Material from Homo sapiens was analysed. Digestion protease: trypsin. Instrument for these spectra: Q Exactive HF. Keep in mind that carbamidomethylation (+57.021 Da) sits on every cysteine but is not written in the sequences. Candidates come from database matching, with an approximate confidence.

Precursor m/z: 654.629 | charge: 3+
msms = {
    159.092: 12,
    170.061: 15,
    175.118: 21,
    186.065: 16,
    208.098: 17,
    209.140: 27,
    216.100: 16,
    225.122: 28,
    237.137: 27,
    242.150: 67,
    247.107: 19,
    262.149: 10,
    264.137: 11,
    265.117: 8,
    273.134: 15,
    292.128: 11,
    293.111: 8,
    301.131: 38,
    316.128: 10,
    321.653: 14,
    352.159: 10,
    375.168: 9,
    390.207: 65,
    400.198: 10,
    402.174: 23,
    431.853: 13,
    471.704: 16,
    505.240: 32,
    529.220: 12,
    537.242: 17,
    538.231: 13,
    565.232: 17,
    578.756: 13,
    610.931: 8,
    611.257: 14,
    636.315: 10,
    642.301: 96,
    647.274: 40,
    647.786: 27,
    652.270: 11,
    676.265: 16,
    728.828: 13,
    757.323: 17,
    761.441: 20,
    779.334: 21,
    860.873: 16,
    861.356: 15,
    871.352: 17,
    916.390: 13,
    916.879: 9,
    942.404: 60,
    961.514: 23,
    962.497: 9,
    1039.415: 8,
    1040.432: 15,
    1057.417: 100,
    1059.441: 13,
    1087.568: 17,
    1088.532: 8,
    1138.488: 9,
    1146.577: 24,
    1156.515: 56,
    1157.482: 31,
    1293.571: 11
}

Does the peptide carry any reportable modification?
None.

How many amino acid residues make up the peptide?
Residue count: 16.

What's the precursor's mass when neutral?
Take the m/z, subtract 1.00728, multiply what remains by 3, and you get 1960.865 Da.

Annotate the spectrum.
175.12  y1 +R
262.15  y2 +S
390.21  y3 +Q
505.24  y4 +D
642.30  y5 +H
321.65  y5++
757.32  y6 +D
871.35  y7 +N
942.40  y8 +A
471.70  y8++
1057.42  y9 +D
529.22  y9++
1156.52  y10 +V
578.76  y10++
1293.57  y11 +H
647.27  y11++
779.33  y13++ +TY
860.87  y14++ +Y
242.15  b2 +IQ
1039.42  y9-H2O
1138.49  y10-H2O
916.39  y15-NH3++
225.12  b2-NH3
247.11  int(YT-H2O)
265.12  int(YT)
273.13  int(YH-CO)
292.13  int(QY)
301.13  int(YH)
352.16  int(HVD)
400.20  int(YHV)

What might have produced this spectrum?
{"IQYTYHVDANDHDQSR": "very strong, 99%"}

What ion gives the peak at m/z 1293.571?
m/z 1293.571 = y11; the last 11 residues (HVDANDHDQSR), charge 1+.

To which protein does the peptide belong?
Semenogelin-1 (SEMG1, P04279), residues 65 to 80.

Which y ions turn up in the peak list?
y1, y2, y3, y4, y5, y6, y7, y8, y9, y10, y11, y13 and y14.

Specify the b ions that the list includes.
b2.